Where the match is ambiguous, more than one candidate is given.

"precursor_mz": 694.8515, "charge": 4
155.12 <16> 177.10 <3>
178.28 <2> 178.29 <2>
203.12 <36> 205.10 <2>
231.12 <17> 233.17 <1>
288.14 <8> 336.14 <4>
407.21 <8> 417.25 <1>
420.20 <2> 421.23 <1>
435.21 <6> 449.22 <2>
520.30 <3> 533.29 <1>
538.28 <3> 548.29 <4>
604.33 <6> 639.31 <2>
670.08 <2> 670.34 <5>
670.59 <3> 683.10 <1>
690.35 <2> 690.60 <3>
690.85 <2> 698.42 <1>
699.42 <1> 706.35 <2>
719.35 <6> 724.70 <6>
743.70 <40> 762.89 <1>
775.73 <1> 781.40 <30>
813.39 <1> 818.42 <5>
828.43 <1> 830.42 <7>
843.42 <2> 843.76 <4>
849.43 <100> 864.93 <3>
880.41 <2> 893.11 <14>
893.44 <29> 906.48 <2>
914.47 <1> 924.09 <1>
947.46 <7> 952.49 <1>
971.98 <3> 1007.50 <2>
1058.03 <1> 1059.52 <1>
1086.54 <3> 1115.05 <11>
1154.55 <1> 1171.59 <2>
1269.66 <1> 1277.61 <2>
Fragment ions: 420.20 (y3 +MNR); 533.29 (y4 +I); 604.33 (y5 +A); 719.35 (y6 +D); 818.42 (y7 +V); 947.46 (y8 +E); 538.28 (y9++ +K); 1277.61 (y11 +SD); 639.31 (y11++); 828.43 (y15++); 906.48 (y16++ +R); 1007.50 (y18++ +SD); 1058.03 (y19++ +T); 1086.54 (y20++ +G); 724.70 (y20+++); 1115.05 (y21++ +G); 743.70 (y21+++); 1171.59 (y22++ +I); 781.40 (y22+++); 830.42 (y23+++ +F); 849.43 (y24+++ +G); 893.11 (y25+++ +M); 670.08 (y25++++); 231.12 (b2 +VM); 288.14 (b3 +G); 435.21 (b4 +F); 548.29 (b5 +I); 203.12 (a2); 407.21 (a4); 520.30 (a5); 690.35 (precursor-H2O++++); 690.60 (precursor-NH3++++); 177.10 (internal GF-CO); 205.10 (internal GF); 336.14 (internal MGF); 449.22 (internal MGFI); 670.34 (y25++++ M+1); 670.59 (y25++++ M+2); 690.85 (precursor-NH3++++ M+1); 893.44 (y25+++ M+1)
Sequence: VMGFIGGTSDRPAPISDKEVDAIMNR
Match probability: 0.99
Modified residues: none
Elemental formula: C118H194N34O39S2
Monoisotopic mass: 2775.3684 Da
Precursor error: +3.1 ppm
Bonds covered: 18 of 25
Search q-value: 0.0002
Taxon: Escherichia coli
Residues whose order the peaks leave open: S9-D10, P12-I15, S16-D17, M24-R26

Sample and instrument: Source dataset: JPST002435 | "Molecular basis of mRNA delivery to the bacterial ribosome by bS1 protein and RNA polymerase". Sample source (organism): Escherichia coli. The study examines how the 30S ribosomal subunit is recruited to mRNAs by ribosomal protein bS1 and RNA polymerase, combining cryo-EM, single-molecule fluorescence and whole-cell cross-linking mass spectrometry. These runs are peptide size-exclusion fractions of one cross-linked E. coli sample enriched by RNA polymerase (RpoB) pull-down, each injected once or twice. Experimental condition: fraction: peptide SEC fraction 6. Protein digestion was performed with trypsin. Spectra were acquired by HCD fragmentation; the instrument was Orbitrap Fusion Lumos.